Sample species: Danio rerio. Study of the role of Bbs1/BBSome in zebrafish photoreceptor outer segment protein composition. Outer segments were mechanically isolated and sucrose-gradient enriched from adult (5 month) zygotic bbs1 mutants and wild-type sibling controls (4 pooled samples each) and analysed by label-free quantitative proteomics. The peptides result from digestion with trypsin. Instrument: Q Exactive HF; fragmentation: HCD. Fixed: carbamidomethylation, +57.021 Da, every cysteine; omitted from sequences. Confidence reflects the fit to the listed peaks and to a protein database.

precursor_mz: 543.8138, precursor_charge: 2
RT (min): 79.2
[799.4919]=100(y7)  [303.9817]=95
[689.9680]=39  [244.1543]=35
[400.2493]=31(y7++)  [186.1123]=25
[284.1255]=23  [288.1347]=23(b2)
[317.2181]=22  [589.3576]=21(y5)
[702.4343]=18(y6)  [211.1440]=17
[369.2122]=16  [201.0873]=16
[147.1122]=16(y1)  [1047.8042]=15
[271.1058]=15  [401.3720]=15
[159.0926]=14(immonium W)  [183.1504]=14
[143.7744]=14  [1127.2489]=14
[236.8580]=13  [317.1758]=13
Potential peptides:
1) WTPLIESIK	near certain, 99%
Molecular formula: C52H83N11O14
Monoisotopic mass: 1085.6121 Da
Error: +0.9 ppm
Backbone bonds with an ion: 4 of 8
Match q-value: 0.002
From protein: Uncharacterized protein cngb1a isoform X1 (cngb1a, A0A8M3AS70)
Position in protein: 379-387
Measured neutral mass: 1085.613 Da